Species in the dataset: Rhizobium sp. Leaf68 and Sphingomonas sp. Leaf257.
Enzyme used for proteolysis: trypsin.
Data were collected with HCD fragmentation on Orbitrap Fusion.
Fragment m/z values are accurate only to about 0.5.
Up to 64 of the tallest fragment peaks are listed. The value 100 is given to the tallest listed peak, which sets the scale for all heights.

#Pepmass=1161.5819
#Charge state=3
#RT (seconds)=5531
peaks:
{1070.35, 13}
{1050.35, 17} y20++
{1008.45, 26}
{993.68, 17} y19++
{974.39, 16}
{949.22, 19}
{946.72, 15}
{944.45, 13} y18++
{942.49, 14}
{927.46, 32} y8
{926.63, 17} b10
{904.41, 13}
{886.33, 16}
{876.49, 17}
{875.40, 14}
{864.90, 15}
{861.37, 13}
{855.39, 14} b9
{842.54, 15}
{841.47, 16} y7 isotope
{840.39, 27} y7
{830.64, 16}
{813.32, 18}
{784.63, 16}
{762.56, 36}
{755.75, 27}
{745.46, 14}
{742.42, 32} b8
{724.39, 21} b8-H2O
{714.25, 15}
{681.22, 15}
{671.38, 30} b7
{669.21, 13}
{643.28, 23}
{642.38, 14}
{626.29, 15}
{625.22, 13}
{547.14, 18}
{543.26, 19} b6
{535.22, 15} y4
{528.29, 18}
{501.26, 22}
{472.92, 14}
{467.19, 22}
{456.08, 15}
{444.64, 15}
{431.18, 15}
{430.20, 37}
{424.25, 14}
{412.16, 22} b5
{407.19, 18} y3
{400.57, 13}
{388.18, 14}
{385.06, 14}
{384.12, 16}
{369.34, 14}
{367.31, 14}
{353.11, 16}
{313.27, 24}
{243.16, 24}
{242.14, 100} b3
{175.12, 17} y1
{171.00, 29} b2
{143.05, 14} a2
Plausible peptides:
1. AVALGMQAIANGDATIVVAGGQESMSLSPHAQTMR [99%]
Modifications: none; Calculated monoisotopic mass: 3481.7116 Da; Mass error: +3.5 ppm; Cleavages seen: 16 of 34; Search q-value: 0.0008; Stretches of unproven order: A1-V2, L4-G5, N11-T15, V18-L27, P29-A31, T33-M34